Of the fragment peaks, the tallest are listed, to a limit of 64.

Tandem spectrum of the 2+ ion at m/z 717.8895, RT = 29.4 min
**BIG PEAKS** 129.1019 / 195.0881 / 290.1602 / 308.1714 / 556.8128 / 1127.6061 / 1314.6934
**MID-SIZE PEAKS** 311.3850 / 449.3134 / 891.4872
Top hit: HGIPGGGIATGAEGIK
Confidence: 60%
Neutral mass: 1433.764 Da
Peak annotations: 195.0881 b2, 1127.6061 y13, 308.1714 b3, 290.1602 b3-H2O, 129.1019 y1-H2O

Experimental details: The sample under study is from Aspergillus brasiliensis CBS 101740. Conditions of this sample: strain: CBS 101740; material: conidia; treatment: pulsed light; dose: 1.24 J/cm2. Digestion enzyme: trypsin. Instrument = Q Exactive HF.